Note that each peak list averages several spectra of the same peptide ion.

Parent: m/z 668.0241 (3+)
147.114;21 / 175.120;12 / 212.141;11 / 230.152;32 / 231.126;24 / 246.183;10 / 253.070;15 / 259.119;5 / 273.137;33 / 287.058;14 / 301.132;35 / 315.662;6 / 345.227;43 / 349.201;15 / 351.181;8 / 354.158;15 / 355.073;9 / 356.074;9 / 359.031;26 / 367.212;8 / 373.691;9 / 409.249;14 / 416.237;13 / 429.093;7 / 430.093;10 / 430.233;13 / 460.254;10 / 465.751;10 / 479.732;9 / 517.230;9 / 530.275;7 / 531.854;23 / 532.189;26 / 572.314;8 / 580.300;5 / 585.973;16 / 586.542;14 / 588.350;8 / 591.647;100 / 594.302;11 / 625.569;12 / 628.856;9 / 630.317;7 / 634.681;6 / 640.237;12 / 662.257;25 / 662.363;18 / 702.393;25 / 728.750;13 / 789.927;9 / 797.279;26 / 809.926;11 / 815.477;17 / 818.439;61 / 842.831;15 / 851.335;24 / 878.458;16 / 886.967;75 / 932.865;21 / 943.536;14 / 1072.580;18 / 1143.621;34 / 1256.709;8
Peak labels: 175.120 = y(1), 212.141 = b(2)-H2O, 230.152 = b(2), 345.227 = y(3), 349.201 = b(3)-H2O, 367.212 = b(3), 373.691 = b(7) 2+, 430.233 = b(8) 2+, 460.254 = y(4), 465.751 = b(9) 2+, 530.275 = b(10) 2+, 572.314 = y(10) 2+, 588.350 = y(5), 591.647 = y(16) 3+, 594.302 = b(11) 2+, 628.856 = y(11) 2+, 702.393 = y(6), 789.927 = y(14) 2+, 809.926 = y(15)-NH3 2+, 815.477 = y(7), 818.439 = y(15) 2+, 878.458 = y(16)-NH3 2+, 886.967 = y(16) 2+, 943.536 = y(8), 1072.580 = y(9), 1143.621 = y(10), 1256.709 = y(11)
Best candidate: TKHGANHLAEQLNKDGIR (very high)
Modified residues: none; Molecular formula: C84H140N30O27; Explained intensity: 52%; Cleavages seen: 13 of 17; Protein: ATP-dependent RNA helicase RhlE (rhlE, P25888); Species: Escherichia coli

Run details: The sample was prepared from Escherichia coli. The fragments were produced by HCD.